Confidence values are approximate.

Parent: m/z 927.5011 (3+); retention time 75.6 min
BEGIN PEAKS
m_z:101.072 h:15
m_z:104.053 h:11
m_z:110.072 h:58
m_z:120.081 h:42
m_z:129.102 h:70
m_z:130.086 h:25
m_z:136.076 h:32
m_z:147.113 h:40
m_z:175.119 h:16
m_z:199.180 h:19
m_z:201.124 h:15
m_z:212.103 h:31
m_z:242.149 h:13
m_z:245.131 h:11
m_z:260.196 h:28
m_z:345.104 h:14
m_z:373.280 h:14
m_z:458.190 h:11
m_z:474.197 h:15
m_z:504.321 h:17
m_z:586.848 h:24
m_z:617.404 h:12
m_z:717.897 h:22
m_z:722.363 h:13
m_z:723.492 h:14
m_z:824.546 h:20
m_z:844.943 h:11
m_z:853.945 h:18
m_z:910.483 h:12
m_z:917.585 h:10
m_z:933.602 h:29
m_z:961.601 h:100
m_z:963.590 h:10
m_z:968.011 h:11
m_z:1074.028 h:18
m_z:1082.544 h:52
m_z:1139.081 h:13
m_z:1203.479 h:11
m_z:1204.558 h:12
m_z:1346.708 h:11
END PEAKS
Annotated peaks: 147.113 [y1], 260.196 [y2], 373.280 [y3], 504.321 [y4], 617.404 [y5], 1346.708 [y12], 717.897 [b13++], 853.945 [b16++], 910.483 [b17++], 968.011 [b18++], 1082.544 [b20++], 1139.081 [b21++], 129.102 [y1-H2O], 130.086 [y1-NH3], 722.363 [y13-NH3++], 844.943 [b16-H2O++], 1074.028 [b20-NH3++], 212.103 [internal-PN], 245.131 [internal-IM], 345.104 [internal-DND], 458.190 [internal-LDND], 104.053 [imm M], 110.072 [imm H], 120.081 [imm F]
Call: INAAKIITHPNFNGNTLDNDIMLIK
How sure: 0.90
PTMs: none
Precursor error: +4.5 ppm
Explained intensity: 62%
Bond coverage: 9 of 24
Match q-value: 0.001
Termini: one end was not made by the enzyme
Order taken from the database: I1-N13, G14-T16, N19-D20

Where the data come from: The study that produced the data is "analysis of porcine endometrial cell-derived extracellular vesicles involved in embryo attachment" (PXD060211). Sample origin: Sus scrofa domesticus. Recorded for this sample: strain: primary endometrial cells; material: extracellular vesicles from cell culture medium; medium: DMEM without fetal bovine serum. Proteins were proteolysed with trypsin. Instrument | Q Exactive.